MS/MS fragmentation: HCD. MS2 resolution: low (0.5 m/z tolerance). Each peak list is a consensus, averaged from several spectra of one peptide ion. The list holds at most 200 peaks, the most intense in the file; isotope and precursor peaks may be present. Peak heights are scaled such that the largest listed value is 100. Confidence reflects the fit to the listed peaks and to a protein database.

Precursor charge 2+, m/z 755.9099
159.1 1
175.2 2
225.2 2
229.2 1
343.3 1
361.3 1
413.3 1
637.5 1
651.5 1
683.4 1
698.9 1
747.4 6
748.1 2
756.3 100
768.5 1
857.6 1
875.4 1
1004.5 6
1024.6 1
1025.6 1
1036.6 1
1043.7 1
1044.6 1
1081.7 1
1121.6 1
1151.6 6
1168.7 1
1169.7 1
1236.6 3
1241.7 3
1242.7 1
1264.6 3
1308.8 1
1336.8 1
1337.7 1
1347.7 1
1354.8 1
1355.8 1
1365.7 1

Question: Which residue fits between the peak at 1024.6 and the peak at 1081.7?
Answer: They sit 57.1 apart, and that matches glycine (G) (residue mass 57.0).

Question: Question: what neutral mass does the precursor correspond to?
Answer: Subtract 1.00728 from the m/z and multiply the result by 2: 1509.805 Da.

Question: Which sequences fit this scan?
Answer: RIPTGELWAGSPAR
Confidence: 99%
Next best: none found

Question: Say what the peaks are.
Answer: 159.1 [W immonium] | 175.2 [y1] | 229.2 [y2-NH3] | 343.3 [y3] | 413.3 [y4-NH3] | 637.5 [b6-NH3] | 857.6 [y8] | 1024.6 [b9] | 1043.7 [y10] | 1044.6 [y10 M+1] | 1081.7 [b10] | 1151.6 [b11-NH3] | 1168.7 [b11] | 1169.7 [b11 M+1] | 1241.7 [y12] | 1242.7 [y12 M+1] | 1308.8 [a13] | 1336.8 [b13] | 1337.7 [y13-NH3] | 1354.8 [y13] | 1355.8 [y13 M+1]

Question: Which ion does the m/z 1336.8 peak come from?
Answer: Ion: b13. m/z: 1336.8. Corresponds to the first 13 residues (RIPTGELWAGSPA), charge 1+.